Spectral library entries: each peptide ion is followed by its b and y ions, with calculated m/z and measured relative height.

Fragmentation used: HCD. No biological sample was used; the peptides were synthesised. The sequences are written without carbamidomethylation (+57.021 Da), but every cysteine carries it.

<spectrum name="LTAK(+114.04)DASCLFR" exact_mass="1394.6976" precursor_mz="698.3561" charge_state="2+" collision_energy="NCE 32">
<ms2>
  <ion moz="175.12" relInt="11" label="y1"/>
  <ion moz="215.14" relInt="13" label="b2"/>
  <ion moz="322.19" relInt="9" label="y2"/>
  <ion moz="435.27" relInt="7" label="y3"/>
  <ion moz="528.31" relInt="2" label="b4"/>
  <ion moz="555.77" relInt="24" label="y8^2"/>
  <ion moz="591.29" relInt="21" label="y9^2"/>
  <ion moz="595.30" relInt="11" label="y4"/>
  <ion moz="641.81" relInt="12" label="y10^2"/>
  <ion moz="643.34" relInt="3" label="b5"/>
  <ion moz="682.33" relInt="27" label="y5"/>
  <ion moz="753.37" relInt="46" label="y6"/>
  <ion moz="868.40" relInt="100" label="y7"/>
  <ion moz="1110.54" relInt="27" label="y8"/>
  <ion moz="1181.57" relInt="36" label="y9"/>
  <ion moz="1282.62" relInt="5" label="y10"/>
</ms2>
</spectrum>

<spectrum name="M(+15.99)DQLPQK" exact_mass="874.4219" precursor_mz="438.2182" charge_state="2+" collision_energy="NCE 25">
<ms2>
  <ion moz="147.11" relInt="39" label="y1"/>
  <ion moz="263.07" relInt="17" label="b2"/>
  <ion moz="275.17" relInt="10" label="y2"/>
  <ion moz="372.22" relInt="100" label="y3"/>
  <ion moz="391.13" relInt="41" label="b3"/>
  <ion moz="485.31" relInt="30" label="y4"/>
  <ion moz="504.21" relInt="29" label="b4"/>
  <ion moz="613.37" relInt="22" label="y5"/>
  <ion moz="728.39" relInt="24" label="y6"/>
</ms2>
</spectrum>

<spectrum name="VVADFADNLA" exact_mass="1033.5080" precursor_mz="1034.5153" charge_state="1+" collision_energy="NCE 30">
<ms2>
  <ion moz="199.14" relInt="84" label="b2"/>
  <ion moz="270.18" relInt="33" label="b3"/>
  <ion moz="385.21" relInt="100" label="b4"/>
  <ion moz="532.28" relInt="55" label="b5"/>
  <ion moz="603.31" relInt="27" label="b6"/>
  <ion moz="718.34" relInt="50" label="b7"/>
  <ion moz="832.38" relInt="36" label="b8"/>
  <ion moz="945.47" relInt="47" label="b9"/>
</ms2>
</spectrum>

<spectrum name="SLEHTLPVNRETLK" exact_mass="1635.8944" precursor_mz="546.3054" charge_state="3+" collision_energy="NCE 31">
<ms2>
  <ion moz="147.11" relInt="53" label="y1"/>
  <ion moz="201.12" relInt="71" label="b2"/>
  <ion moz="260.20" relInt="6" label="y2"/>
  <ion moz="330.17" relInt="12" label="b3"/>
  <ion moz="361.24" relInt="6" label="y3"/>
  <ion moz="389.71" relInt="6" label="b7^2"/>
  <ion moz="467.22" relInt="18" label="b4"/>
  <ion moz="478.78" relInt="82" label="y8^2"/>
  <ion moz="535.32" relInt="35" label="y9^2"/>
  <ion moz="568.27" relInt="18" label="b5"/>
  <ion moz="585.85" relInt="76" label="y10^2"/>
  <ion moz="638.84" relInt="12" label="b11^2"/>
  <ion moz="654.38" relInt="100" label="y11^2"/>
  <ion moz="681.36" relInt="24" label="b6"/>
  <ion moz="689.36" relInt="47" label="b12^2"/>
  <ion moz="718.90" relInt="82" label="y12^2"/>
  <ion moz="745.90" relInt="24" label="b13^2"/>
  <ion moz="760.43" relInt="12" label="y6"/>
  <ion moz="956.55" relInt="41" label="y8"/>
  <ion moz="1069.64" relInt="12" label="y9"/>
  <ion moz="1170.68" relInt="6" label="y10"/>
</ms2>
</spectrum>

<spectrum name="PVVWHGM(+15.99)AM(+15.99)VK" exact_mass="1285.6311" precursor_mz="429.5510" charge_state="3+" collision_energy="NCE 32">
<ms2>
  <ion moz="147.11" relInt="59" label="y1"/>
  <ion moz="197.13" relInt="70" label="b2"/>
  <ion moz="246.18" relInt="22" label="y2"/>
  <ion moz="310.17" relInt="20" label="b5^2"/>
  <ion moz="338.68" relInt="6" label="b6^2"/>
  <ion moz="393.22" relInt="5" label="y3"/>
  <ion moz="403.19" relInt="100" label="y7^2"/>
  <ion moz="412.20" relInt="16" label="b7^2"/>
  <ion moz="447.72" relInt="23" label="b8^2"/>
  <ion moz="482.28" relInt="6" label="b4"/>
  <ion moz="496.23" relInt="46" label="y8^2"/>
  <ion moz="545.76" relInt="22" label="y9^2"/>
  <ion moz="595.30" relInt="22" label="y10^2"/>
  <ion moz="611.29" relInt="4" label="y5"/>
  <ion moz="668.31" relInt="67" label="y6"/>
  <ion moz="805.37" relInt="40" label="y7"/>
  <ion moz="991.45" relInt="11" label="y8"/>
</ms2>
</spectrum>

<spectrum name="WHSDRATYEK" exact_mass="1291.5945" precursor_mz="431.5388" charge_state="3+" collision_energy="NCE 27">
<ms2>
  <ion moz="147.11" relInt="22" label="y1"/>
  <ion moz="276.16" relInt="3" label="y2"/>
  <ion moz="324.15" relInt="26" label="b2"/>
  <ion moz="384.21" relInt="8" label="y6^2"/>
  <ion moz="411.18" relInt="2" label="b3"/>
  <ion moz="427.70" relInt="4" label="b7^2"/>
  <ion moz="439.22" relInt="2" label="y3"/>
  <ion moz="441.72" relInt="3" label="y7^2"/>
  <ion moz="485.24" relInt="81" label="y8^2"/>
  <ion moz="509.23" relInt="6" label="b8^2"/>
  <ion moz="540.27" relInt="1" label="y4"/>
  <ion moz="553.76" relInt="100" label="y9^2"/>
  <ion moz="573.75" relInt="17" label="b9^2"/>
  <ion moz="611.30" relInt="2" label="y5"/>
  <ion moz="854.39" relInt="1" label="b7"/>
  <ion moz="969.46" relInt="3" label="y8"/>
</ms2>
</spectrum>

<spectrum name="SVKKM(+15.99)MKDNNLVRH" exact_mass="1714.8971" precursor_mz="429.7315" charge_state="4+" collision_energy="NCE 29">
<ms2>
  <ion moz="156.08" relInt="33" label="y1"/>
  <ion moz="187.11" relInt="14" label="b2"/>
  <ion moz="206.13" relInt="3" label="y3^2"/>
  <ion moz="262.67" relInt="6" label="y4^2"/>
  <ion moz="312.18" relInt="25" label="y2"/>
  <ion moz="376.71" relInt="3" label="y6^2"/>
  <ion moz="398.20" relInt="3" label="b10^3"/>
  <ion moz="411.25" relInt="100" label="y3"/>
  <ion moz="434.23" relInt="2" label="y7^2"/>
  <ion moz="435.89" relInt="3" label="b11^3"/>
  <ion moz="467.91" relInt="7" label="y11^3"/>
  <ion moz="482.75" relInt="2" label="b8^2"/>
  <ion moz="498.27" relInt="3" label="y8^2"/>
  <ion moz="510.61" relInt="51" label="y12^3"/>
  <ion moz="520.95" relInt="6" label="b13^3"/>
  <ion moz="524.33" relInt="17" label="y4"/>
  <ion moz="539.77" relInt="14" label="b9^2"/>
  <ion moz="543.63" relInt="4" label="y13^3"/>
  <ion moz="596.79" relInt="23" label="b10^2"/>
  <ion moz="637.31" relInt="7" label="y10^2"/>
  <ion moz="638.37" relInt="2" label="y5"/>
  <ion moz="653.34" relInt="3" label="b11^2"/>
  <ion moz="701.36" relInt="8" label="y11^2"/>
  <ion moz="752.42" relInt="2" label="y6"/>
</ms2>
</spectrum>

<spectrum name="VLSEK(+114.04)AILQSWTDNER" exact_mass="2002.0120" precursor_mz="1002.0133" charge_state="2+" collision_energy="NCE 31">
<ms2>
  <ion moz="175.12" relInt="9" label="y1"/>
  <ion moz="213.16" relInt="8" label="b2"/>
  <ion moz="300.19" relInt="4" label="b3"/>
  <ion moz="304.16" relInt="3" label="y2"/>
  <ion moz="418.20" relInt="24" label="y3"/>
  <ion moz="429.23" relInt="2" label="b4"/>
  <ion moz="533.23" relInt="9" label="y4"/>
  <ion moz="634.28" relInt="17" label="y5"/>
  <ion moz="671.37" relInt="16" label="b5"/>
  <ion moz="742.41" relInt="21" label="b6"/>
  <ion moz="787.90" relInt="10" label="y12^2"/>
  <ion moz="820.36" relInt="23" label="y6"/>
  <ion moz="852.42" relInt="5" label="y13^2"/>
  <ion moz="855.49" relInt="23" label="b7"/>
  <ion moz="895.94" relInt="15" label="y14^2"/>
  <ion moz="907.39" relInt="70" label="y7"/>
  <ion moz="952.48" relInt="3" label="y15^2"/>
  <ion moz="968.58" relInt="12" label="b8"/>
  <ion moz="1035.45" relInt="60" label="y8"/>
  <ion moz="1096.64" relInt="6" label="b9"/>
  <ion moz="1148.53" relInt="100" label="y9"/>
  <ion moz="1183.67" relInt="2" label="b10"/>
  <ion moz="1261.62" relInt="48" label="y10"/>
  <ion moz="1332.65" relInt="59" label="y11"/>
  <ion moz="1574.79" relInt="9" label="y12"/>
  <ion moz="1703.83" relInt="2" label="y13"/>
  <ion moz="1790.87" relInt="4" label="y14"/>
</ms2>
</spectrum>

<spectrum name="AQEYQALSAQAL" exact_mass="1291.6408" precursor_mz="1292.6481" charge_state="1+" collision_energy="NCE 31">
<ms2>
  <ion moz="200.10" relInt="95" label="b2"/>
  <ion moz="329.15" relInt="89" label="b3"/>
  <ion moz="331.20" relInt="11" label="y3"/>
  <ion moz="492.21" relInt="82" label="b4"/>
  <ion moz="620.27" relInt="33" label="b5"/>
  <ion moz="691.30" relInt="100" label="b6"/>
  <ion moz="804.39" relInt="38" label="b7"/>
  <ion moz="891.42" relInt="15" label="b8"/>
  <ion moz="962.46" relInt="16" label="b9"/>
  <ion moz="1161.55" relInt="12" label="b11"/>
</ms2>
</spectrum>

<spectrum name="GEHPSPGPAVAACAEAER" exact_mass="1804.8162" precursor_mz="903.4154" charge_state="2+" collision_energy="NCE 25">
<ms2>
  <ion moz="175.12" relInt="12" label="y1"/>
  <ion moz="324.13" relInt="85" label="b3"/>
  <ion moz="375.20" relInt="5" label="y3"/>
  <ion moz="421.18" relInt="5" label="b4"/>
  <ion moz="508.22" relInt="44" label="b5"/>
  <ion moz="649.81" relInt="26" label="y13^2"/>
  <ion moz="662.29" relInt="6" label="b7"/>
  <ion moz="741.85" relInt="91" label="y15^2"/>
  <ion moz="806.35" relInt="6" label="y7"/>
  <ion moz="810.38" relInt="68" label="y16^2"/>
  <ion moz="877.38" relInt="11" label="y8"/>
  <ion moz="929.45" relInt="10" label="b10"/>
  <ion moz="1144.54" relInt="6" label="y11"/>
  <ion moz="1298.62" relInt="63" label="y13"/>
  <ion moz="1385.65" relInt="18" label="y14"/>
  <ion moz="1431.63" relInt="4" label="b15"/>
  <ion moz="1482.70" relInt="100" label="y15"/>
  <ion moz="1631.71" relInt="6" label="b17"/>
</ms2>
</spectrum>

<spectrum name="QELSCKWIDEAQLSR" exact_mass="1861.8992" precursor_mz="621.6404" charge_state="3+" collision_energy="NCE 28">
<ms2>
  <ion moz="175.12" relInt="11" label="y1"/>
  <ion moz="258.11" relInt="16" label="b2"/>
  <ion moz="262.15" relInt="15" label="y2"/>
  <ion moz="287.67" relInt="2" label="y5^2"/>
  <ion moz="371.19" relInt="5" label="b3"/>
  <ion moz="375.24" relInt="30" label="y3"/>
  <ion moz="409.70" relInt="2" label="y7^2"/>
  <ion moz="466.72" relInt="2" label="b7^2"/>
  <ion moz="503.29" relInt="35" label="y4"/>
  <ion moz="559.29" relInt="4" label="y9^2"/>
  <ion moz="574.33" relInt="47" label="y5"/>
  <ion moz="580.77" relInt="2" label="b9^2"/>
  <ion moz="623.33" relInt="14" label="y10^2"/>
  <ion moz="680.81" relInt="3" label="b11^2"/>
  <ion moz="703.37" relInt="47" label="y6"/>
  <ion moz="746.35" relInt="4" label="b6"/>
  <ion moz="746.86" relInt="36" label="y12^2"/>
  <ion moz="801.39" relInt="6" label="b13^2"/>
  <ion moz="803.41" relInt="41" label="y13^2"/>
  <ion moz="818.40" relInt="100" label="y7"/>
  <ion moz="867.93" relInt="11" label="y14^2"/>
  <ion moz="931.48" relInt="38" label="y8"/>
  <ion moz="1117.56" relInt="18" label="y9"/>
</ms2>
</spectrum>

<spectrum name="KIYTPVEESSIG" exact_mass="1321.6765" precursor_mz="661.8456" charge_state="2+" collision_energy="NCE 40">
<ms2>
  <ion moz="189.12" relInt="86" label="y2"/>
  <ion moz="242.19" relInt="13" label="b2"/>
  <ion moz="276.16" relInt="4" label="y3"/>
  <ion moz="351.71" relInt="4" label="b6^2"/>
  <ion moz="405.25" relInt="29" label="b3"/>
  <ion moz="416.23" relInt="5" label="b7^2"/>
  <ion moz="506.30" relInt="100" label="b4"/>
  <ion moz="603.35" relInt="23" label="b5"/>
  <ion moz="702.42" relInt="73" label="b6"/>
  <ion moz="831.46" relInt="58" label="b7"/>
  <ion moz="960.50" relInt="13" label="b8"/>
  <ion moz="1047.54" relInt="5" label="b9"/>
  <ion moz="1134.57" relInt="5" label="b10"/>
</ms2>
</spectrum>

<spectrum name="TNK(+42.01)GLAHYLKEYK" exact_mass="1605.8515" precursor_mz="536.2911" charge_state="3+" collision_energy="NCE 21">
<ms2>
  <ion moz="147.11" relInt="1" label="y1"/>
  <ion moz="216.10" relInt="19" label="b2"/>
  <ion moz="310.18" relInt="21" label="y2"/>
  <ion moz="382.71" relInt="4" label="b7^2"/>
  <ion moz="386.20" relInt="11" label="b3"/>
  <ion moz="422.23" relInt="2" label="y6^2"/>
  <ion moz="464.24" relInt="2" label="b8^2"/>
  <ion moz="490.76" relInt="7" label="y7^2"/>
  <ion moz="526.28" relInt="10" label="y8^2"/>
  <ion moz="556.31" relInt="2" label="b5"/>
  <ion moz="582.82" relInt="2" label="y9^2"/>
  <ion moz="611.33" relInt="65" label="y10^2"/>
  <ion moz="649.35" relInt="43" label="b11^2"/>
  <ion moz="680.40" relInt="2" label="y5"/>
  <ion moz="696.39" relInt="100" label="y11^2"/>
  <ion moz="730.88" relInt="6" label="b12^2"/>
  <ion moz="753.41" relInt="20" label="y12^2"/>
  <ion moz="843.46" relInt="5" label="y6"/>
</ms2>
</spectrum>

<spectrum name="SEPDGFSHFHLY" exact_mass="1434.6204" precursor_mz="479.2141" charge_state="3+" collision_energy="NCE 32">
<ms2>
  <ion moz="182.08" relInt="41" label="y1"/>
  <ion moz="217.08" relInt="100" label="b2"/>
  <ion moz="295.17" relInt="39" label="y2"/>
  <ion moz="358.68" relInt="7" label="y5^2"/>
  <ion moz="402.20" relInt="9" label="y6^2"/>
  <ion moz="432.22" relInt="39" label="y3"/>
  <ion moz="475.73" relInt="6" label="y7^2"/>
  <ion moz="504.24" relInt="37" label="y8^2"/>
  <ion moz="561.75" relInt="44" label="y9^2"/>
  <ion moz="579.29" relInt="19" label="y4"/>
  <ion moz="610.28" relInt="67" label="y10^2"/>
  <ion moz="716.35" relInt="19" label="y5"/>
  <ion moz="803.38" relInt="28" label="y6"/>
  <ion moz="1007.47" relInt="32" label="y8"/>
  <ion moz="1122.50" relInt="32" label="y9"/>
</ms2>
</spectrum>